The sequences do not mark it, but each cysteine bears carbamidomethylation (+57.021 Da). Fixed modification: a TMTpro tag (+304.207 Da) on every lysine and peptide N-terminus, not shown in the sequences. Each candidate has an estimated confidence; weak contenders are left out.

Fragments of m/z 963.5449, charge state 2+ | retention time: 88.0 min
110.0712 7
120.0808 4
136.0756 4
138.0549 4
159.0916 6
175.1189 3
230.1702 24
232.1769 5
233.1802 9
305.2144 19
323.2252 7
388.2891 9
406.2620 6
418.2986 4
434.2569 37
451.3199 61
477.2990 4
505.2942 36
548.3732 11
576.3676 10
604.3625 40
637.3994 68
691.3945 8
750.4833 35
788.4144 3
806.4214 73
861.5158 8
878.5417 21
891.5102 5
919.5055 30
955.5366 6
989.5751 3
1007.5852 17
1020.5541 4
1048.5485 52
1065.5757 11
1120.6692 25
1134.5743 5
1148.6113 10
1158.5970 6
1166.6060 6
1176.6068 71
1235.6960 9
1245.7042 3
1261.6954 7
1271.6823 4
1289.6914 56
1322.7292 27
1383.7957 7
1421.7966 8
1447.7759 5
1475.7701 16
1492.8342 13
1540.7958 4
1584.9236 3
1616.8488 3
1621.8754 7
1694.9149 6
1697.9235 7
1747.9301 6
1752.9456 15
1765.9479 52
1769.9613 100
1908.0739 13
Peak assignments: 451.32 y1 +K, 637.40 y2 +W, 750.48 y3 +L, 878.54 y4 +Q, 1007.59 y5 +E, 1120.67 y6 +L, 1235.70 y7 +D, 1322.73 y8 +S, 1421.80 y9 +V, 1492.83 y10 +A, 434.26 b1 +E, 505.29 b2 +A, 604.36 b3 +V, 691.39 b4 +S, 806.42 b5 +D, 919.51 b6 +L, 1048.55 b7 +E, 1176.61 b8 +Q, 1289.69 b9 +L, 1475.77 b10 +W, 861.52 y4-NH3, 989.58 y5-H2O, 788.41 b5-H2O, 1158.60 b8-H2O, 1271.68 b9-H2O, 406.26 a1, 477.30 a2, 576.37 a3, 891.51 a6, 1020.55 a7, 1148.61 a8, 1261.70 a9, 1447.78 a10, 159.09 W immonium, 305.21 tag ion
Putative peptide: EAVSDLEQLWK
Certainty: 0.99
Could also be: none in contention
Modifications: only the fixed ones | Molecular formula: C75[13C]14H142N16[15N]4O26 | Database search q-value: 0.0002 | Stretches of unproven order: none

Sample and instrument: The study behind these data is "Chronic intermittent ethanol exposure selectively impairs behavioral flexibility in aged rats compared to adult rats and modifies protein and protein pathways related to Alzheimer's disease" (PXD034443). Organism of origin: Rattus norvegicus. Sample conditions: material: hippocampus; time: young adult (8 weeks old at start); tmt mix: ethanol gavage and water gavage rats; fraction: 24. Proteolytic enzyme: trypsin. Run on Q Exactive HF.